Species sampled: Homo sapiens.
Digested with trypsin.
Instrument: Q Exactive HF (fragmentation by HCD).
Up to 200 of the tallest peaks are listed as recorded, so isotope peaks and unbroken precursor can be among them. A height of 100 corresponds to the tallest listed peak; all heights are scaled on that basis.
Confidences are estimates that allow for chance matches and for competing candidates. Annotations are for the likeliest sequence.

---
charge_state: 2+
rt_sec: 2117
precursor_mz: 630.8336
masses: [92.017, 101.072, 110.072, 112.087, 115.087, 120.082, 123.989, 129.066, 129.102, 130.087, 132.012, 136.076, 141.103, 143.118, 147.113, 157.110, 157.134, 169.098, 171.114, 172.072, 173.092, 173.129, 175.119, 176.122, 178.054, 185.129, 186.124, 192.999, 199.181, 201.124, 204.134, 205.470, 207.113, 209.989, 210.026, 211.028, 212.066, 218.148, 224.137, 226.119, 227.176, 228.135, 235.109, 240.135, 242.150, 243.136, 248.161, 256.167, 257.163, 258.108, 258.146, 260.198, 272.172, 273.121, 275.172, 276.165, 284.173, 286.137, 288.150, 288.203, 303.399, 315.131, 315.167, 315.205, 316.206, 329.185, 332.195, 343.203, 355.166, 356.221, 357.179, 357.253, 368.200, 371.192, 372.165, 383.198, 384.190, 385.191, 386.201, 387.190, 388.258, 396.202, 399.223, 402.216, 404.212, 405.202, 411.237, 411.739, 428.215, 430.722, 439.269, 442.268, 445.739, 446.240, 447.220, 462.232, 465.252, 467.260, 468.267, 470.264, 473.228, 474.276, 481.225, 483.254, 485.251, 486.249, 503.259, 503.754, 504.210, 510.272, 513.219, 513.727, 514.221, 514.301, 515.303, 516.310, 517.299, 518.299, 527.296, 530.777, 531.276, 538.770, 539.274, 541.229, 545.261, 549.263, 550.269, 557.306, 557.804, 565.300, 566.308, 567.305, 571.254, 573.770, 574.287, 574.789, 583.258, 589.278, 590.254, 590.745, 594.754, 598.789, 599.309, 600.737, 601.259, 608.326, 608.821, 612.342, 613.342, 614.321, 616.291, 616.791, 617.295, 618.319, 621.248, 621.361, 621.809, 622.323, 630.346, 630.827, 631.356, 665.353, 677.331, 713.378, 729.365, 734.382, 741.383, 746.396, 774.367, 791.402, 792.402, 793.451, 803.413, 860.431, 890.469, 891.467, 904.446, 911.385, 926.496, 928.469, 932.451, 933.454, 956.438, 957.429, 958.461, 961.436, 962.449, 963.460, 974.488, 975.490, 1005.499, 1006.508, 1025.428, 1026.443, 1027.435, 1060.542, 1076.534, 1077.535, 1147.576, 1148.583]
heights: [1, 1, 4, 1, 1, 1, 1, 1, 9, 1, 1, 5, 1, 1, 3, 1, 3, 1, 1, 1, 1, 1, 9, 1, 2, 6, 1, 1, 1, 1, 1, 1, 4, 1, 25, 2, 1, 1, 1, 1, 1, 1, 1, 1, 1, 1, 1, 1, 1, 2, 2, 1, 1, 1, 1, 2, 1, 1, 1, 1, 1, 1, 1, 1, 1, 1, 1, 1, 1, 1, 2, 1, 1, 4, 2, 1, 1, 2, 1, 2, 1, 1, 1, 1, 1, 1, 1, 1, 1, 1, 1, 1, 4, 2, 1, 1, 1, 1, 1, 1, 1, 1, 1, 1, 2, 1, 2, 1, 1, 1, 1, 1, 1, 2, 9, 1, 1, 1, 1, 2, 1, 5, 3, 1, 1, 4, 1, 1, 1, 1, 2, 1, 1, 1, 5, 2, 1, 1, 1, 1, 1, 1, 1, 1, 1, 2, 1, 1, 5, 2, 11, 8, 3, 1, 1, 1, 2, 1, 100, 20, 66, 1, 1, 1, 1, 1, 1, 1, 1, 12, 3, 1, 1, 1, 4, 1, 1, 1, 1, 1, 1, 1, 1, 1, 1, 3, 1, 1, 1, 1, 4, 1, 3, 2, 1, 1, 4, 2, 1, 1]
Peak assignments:
| m/z | ion |
|---|---|
| 630.827 | precursor++ |
| 791.402 | y7+ |
| 175.119 | y1+ |
| 185.129 | b2+ |
| 574.287 | y11++ |
| 538.770 | y10++ |
| 371.192 | b4+ |
| 445.739 | y8++ |
| 890.469 | y8+ |
| 1076.534 | y10+ |
| 549.263 | y5+ |
| 1005.499 | y9+ |
| 157.134 | a2+ |
| 792.402 | y7+ 13C |
| 539.274 | y10++ 13C |
| 503.259 | y9++ |
| 574.789 | y11++ 13C |
| 1077.535 | y10+ 13C |
| 258.108 | internal AAD |
| 357.179 | internal AADV |
| 446.240 | y8++ 13C |
| 622.323 | precursor-NH3++ |
| 734.382 | y6+ |
| 1006.508 | y9+ 13C |
| 462.232 | y4+ |
| 891.467 | y8+ 13C |
| 442.268 | a5+ |
| 256.167 | b3+ |
| 176.122 | y1+ 13C |
| 396.202 | y7++ |
| 112.087 | imm. R-NH3 |
| 550.269 | y5+ 13C |
| 1147.576 | y11+ |
| 286.137 | internal ADV |
| 774.367 | y7-NH3+ |
| 157.110 | y1-H2O+ |
| 470.264 | b5+ |
| 1148.583 | y11+ 13C |
Top candidate: LAADVGK[+57.0215]SGTER
ID confidence: 90%
Modified residues: carbamidomethylation on K7
Intensity explained: 23%
Bonds covered: 9 of 11
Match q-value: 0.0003
From protein: ADP/ATP translocase 3 (SLC25A6, P12236)
Residues: 141-152
Residues the ladder does not order: G9-E11